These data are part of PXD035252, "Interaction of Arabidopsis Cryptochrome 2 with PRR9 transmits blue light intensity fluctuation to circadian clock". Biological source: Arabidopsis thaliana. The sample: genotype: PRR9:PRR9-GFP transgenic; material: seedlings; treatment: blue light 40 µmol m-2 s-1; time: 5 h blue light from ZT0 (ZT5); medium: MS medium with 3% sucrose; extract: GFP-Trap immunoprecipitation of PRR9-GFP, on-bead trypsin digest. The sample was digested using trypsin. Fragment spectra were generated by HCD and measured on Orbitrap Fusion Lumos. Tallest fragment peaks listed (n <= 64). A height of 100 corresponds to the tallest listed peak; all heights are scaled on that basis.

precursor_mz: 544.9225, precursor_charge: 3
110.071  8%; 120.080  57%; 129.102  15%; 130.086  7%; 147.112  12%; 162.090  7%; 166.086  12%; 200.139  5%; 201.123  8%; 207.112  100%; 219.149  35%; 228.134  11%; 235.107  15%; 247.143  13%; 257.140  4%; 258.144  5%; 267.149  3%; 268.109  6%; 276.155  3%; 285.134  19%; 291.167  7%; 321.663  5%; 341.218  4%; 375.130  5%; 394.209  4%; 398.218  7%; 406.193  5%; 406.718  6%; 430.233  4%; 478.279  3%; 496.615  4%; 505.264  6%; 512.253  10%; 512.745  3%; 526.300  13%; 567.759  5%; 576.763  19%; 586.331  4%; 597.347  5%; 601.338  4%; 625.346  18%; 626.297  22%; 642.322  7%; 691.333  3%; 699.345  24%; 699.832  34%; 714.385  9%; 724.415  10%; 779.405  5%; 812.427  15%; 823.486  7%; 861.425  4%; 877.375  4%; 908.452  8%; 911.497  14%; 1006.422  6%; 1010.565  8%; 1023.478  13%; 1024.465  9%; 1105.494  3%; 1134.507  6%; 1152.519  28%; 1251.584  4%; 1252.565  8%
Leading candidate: SFFVEDEERAFEK
Estimated confidence: almost certain, 99%
Mods: none | Chemical formula: C74H105N17O25 | Theoretical neutral mass: 1631.7468 Da | Bonds covered: 8 of 12 | Observed mass: 1631.746 Da | Residues whose order the peaks leave open: S1-F2, E8-F11
Assigned peaks: 120.080 -> Imm-F; 129.102 -> y1-H2O; 130.086 -> y1-NH3; 147.112 -> y1; 207.112 -> a2; 219.149 -> int(FV-CO); 235.107 -> b2; 247.143 -> int(FV); 258.144 -> y2-H2O; 276.155 -> y2; 406.193 -> y3-NH3; 567.759 -> y9-H2O²⁺; 576.763 -> y9²⁺; 626.297 -> y10²⁺; 699.832 -> y11²⁺; 779.405 -> y6; 908.452 -> y7; 1023.478 -> y8; 1134.507 -> y9-H2O; 1152.519 -> y9; 1251.584 -> y10